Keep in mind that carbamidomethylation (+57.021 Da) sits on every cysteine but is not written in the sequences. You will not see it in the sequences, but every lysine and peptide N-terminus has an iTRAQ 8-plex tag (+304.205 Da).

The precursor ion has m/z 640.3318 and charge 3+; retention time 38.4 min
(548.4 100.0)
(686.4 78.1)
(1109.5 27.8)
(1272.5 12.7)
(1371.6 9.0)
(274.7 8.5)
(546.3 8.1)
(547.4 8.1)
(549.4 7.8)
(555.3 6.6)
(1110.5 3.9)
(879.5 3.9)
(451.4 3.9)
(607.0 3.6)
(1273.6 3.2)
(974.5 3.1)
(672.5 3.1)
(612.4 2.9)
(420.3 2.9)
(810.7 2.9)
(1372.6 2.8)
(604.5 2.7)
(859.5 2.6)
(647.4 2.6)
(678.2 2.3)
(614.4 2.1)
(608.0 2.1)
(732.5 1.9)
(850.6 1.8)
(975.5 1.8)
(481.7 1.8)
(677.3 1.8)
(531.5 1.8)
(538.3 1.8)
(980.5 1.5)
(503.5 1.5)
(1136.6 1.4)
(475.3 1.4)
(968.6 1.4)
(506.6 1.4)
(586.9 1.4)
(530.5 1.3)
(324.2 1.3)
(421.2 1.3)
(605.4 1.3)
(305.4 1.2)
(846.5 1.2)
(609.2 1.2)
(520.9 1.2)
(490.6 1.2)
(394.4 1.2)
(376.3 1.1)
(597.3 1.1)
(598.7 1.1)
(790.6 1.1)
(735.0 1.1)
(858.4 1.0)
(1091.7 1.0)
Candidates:
  SENDETEYVPK - secure
Modifications: only the fixed ones
Monoisotopic mass: 1917.9781 Da
Matched intensity: 78%
Source protein: Transferrin receptor protein 1 (Tfrc, Q99376)
Measured neutral mass: 1917.974 Da
Explained peaks: 451.4 -> y1; 548.4 -> y2; 274.7 -> y2(2+); 647.4 -> y3; 810.7 -> y4; 879.5 -> b5; 1109.5 -> b7; 555.3 -> b7(2+); 1272.5 -> b8; 1371.6 -> b9; 686.4 -> b9(2+); 546.3 -> b7-18(2+); 549.4 -> y2 13C; 1110.5 -> b7 13C; 1273.6 -> b8 13C; 1372.6 -> b9 13C

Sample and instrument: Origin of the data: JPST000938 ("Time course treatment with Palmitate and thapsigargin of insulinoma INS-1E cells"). Source organism: Rattus rattus. The sample: material: INS-1E insulinoma cells; strain: INS-1E. Enzyme used for proteolysis: trypsin. Fragment spectra were generated by CID and measured on LTQ Orbitrap Velos. Fragment m/z values are accurate only to about 0.5.